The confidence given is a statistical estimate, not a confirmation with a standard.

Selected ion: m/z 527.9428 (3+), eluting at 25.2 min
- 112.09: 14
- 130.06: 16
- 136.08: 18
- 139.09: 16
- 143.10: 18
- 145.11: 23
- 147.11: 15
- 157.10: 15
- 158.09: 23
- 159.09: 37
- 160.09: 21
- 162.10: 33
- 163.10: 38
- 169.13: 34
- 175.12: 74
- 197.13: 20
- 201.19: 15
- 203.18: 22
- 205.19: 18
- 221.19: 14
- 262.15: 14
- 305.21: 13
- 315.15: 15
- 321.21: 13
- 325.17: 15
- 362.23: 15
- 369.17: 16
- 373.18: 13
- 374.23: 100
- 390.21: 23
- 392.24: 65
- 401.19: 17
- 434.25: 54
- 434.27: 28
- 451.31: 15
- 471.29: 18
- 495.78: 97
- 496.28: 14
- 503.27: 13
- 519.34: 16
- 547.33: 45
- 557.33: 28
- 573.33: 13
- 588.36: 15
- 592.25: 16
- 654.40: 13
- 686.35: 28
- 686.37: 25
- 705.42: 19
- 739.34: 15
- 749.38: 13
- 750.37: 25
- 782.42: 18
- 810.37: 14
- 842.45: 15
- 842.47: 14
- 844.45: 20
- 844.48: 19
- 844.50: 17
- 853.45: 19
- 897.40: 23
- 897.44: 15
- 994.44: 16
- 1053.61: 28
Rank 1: [+304.2054]-SPVPSAFSDQSR (high)
Modifications: an iTRAQ 8-plex tag on the N-terminus
Monoisotopic mass: 1580.8101 Da
Precursor error: -2.3 ppm
Matched intensity: 21%
Bonds covered: 8 of 11
Source protein: Spt5 C-terminal domain-containing protein (SRRM2, A0ABI7WIZ0)
Neutral mass: 1580.807 Da
Assignments: 175.12 = y1, 262.15 = y2, 390.21 = y3, 739.34 = y6, 810.37 = y7, 897.40 = y8, 994.44 = y9, 392.24 = b1, 588.36 = b3, 158.09 = y1-NH3, 373.18 = y3-NH3, 471.29 = b2-H2O, 112.09 = immonium R-NH3

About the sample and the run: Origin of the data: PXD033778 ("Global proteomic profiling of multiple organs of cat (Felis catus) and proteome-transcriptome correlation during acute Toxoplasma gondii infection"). Derived from Felis catus. Sample conditions: time: 7 days post-infection. The protease used was trypsin. Mass spectrometer: TripleTOF 5600.